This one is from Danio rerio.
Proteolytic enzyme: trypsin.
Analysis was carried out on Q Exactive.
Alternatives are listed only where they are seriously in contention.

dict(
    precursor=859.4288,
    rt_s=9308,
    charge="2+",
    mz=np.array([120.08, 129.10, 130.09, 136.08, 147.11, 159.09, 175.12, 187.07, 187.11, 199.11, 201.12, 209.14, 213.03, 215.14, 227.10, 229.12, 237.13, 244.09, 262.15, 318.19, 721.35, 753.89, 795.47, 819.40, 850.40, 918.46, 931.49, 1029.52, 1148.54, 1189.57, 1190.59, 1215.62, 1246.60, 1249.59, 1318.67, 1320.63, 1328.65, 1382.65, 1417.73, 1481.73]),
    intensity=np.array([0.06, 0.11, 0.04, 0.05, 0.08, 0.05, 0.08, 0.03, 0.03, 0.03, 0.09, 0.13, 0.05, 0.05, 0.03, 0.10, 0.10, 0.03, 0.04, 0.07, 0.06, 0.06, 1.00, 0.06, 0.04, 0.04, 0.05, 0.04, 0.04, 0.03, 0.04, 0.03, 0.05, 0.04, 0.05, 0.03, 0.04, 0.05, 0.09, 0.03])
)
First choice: VELEGPEIEGPESGFK via the M+1 peak (prob. 0.80)
Fragment matches:
m/z 147.11: y(1) +K
m/z 721.35: y(7)
m/z 850.40: y(8) +E
m/z 1189.57: y(11) +PEI
m/z 1246.60: y(12) +G
m/z 229.12: b(2) +VE
m/z 129.10: y(1)-H2O
m/z 130.09: y(1)-NH3
m/z 201.12: a(2)
m/z 120.08: Imm-F
m/z 1190.59: y(11) 13C